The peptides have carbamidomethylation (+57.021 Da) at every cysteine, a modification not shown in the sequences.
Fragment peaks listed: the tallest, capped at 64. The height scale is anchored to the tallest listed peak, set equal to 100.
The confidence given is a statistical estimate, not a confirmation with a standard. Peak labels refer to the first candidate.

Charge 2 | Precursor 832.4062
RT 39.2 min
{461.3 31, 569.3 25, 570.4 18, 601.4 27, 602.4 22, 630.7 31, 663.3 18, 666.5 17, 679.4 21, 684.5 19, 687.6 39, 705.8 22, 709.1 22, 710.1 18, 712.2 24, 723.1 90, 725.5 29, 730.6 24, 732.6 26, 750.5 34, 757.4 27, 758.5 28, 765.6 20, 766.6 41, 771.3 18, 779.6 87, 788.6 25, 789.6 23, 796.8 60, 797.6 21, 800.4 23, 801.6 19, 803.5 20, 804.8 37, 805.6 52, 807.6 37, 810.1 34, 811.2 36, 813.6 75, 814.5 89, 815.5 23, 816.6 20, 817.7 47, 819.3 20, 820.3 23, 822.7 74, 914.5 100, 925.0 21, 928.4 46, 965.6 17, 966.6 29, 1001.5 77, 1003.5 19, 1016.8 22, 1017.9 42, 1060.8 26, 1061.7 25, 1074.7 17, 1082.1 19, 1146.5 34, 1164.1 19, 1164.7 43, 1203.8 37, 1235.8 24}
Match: no reliable match

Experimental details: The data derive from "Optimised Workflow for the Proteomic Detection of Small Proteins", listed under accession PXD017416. Organism of origin: Bacillus subtilis subsp. subtilis str. 168. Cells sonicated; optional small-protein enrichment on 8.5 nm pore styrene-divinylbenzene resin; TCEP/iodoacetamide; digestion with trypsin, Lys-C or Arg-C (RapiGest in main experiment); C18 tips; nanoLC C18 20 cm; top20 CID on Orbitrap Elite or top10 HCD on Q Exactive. Experimental condition: strain: 168 trp+; material: cells (intracellular proteins); extract: Lys-C digest; method: LTQ Orbitrap Elite, CID. Protease used: trypsin. The fragments were produced by CID. Fragments were measured at unit resolution, so match them within 0.5 m/z.